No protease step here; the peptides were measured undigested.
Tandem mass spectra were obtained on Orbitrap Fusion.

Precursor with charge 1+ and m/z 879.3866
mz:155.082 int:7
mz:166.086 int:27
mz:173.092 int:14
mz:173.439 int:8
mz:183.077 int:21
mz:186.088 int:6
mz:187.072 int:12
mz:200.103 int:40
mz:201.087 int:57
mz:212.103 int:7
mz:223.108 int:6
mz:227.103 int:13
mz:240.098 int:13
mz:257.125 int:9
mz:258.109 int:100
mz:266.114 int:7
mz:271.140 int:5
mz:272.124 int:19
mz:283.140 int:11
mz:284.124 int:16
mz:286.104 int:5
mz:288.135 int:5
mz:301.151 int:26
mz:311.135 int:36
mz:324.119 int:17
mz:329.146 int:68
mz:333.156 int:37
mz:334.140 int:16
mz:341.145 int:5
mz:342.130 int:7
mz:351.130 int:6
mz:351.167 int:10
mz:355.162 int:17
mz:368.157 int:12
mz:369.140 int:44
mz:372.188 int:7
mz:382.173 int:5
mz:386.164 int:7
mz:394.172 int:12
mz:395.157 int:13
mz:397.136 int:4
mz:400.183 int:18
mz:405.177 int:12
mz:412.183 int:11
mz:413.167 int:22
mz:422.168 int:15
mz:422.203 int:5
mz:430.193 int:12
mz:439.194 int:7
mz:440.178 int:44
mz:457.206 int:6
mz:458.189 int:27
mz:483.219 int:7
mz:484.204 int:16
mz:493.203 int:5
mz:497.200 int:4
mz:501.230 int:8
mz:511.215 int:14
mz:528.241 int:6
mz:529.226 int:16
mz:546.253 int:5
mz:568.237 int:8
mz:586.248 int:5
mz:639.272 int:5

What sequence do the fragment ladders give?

With m/z 879.3866 and charge 1+, the precursor has a neutral mass of 878.379 Da.

y-ion series, C-terminus onward, starting at 19.018 (water plus a proton):
y1 166.086: +147.068 = F
y2 223.108: +57.022 = G
y3 351.167: +128.059 = Q
y4 422.203: +71.036 = A
Interval from the last y ion to the full peptide (MH+): 457.18 = a gap of unknown composition

With a proton (1.007) as the starting point, the b ladder from the N-terminus reads:
b2 201.087: +200.080 = a gap (could be A + E, or C + P, in either order)
b3 258.109: +57.022 = G
b4 329.146: +71.037 = A
b5 458.189: +129.043 = E
b6 529.226: +71.037 = A
Taking water and the last b ion from MH+ leaves 332.15 = a gap of unknown composition

Combined: (200.080 Da)GAEAQGF. These steps give only the mass of each gap.

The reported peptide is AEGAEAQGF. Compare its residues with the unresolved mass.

The gap of 200.080 is AE, calculated 200.080.
Calculated mass 878.377 Da; observed 878.379 Da.

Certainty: 98%
Fragment annotation:
166.09  y1
223.11  y2
351.17  y3
422.20  y4
201.09  b2
258.11  b3
329.15  b4
458.19  b5
529.23  b6
333.16  y3-H2O
405.18  y4-NH3
311.14  b4-H2O
440.18  b5-H2O
511.22  b6-H2O
639.27  b7-H2O
173.09  a2
301.15  a4
430.19  a5
501.23  a6
186.09  internal QG
187.07  internal EG
200.10  internal AQ
257.13  internal AQG
272.12  internal AEA
386.16  internal EAQG
400.18  internal AEAQ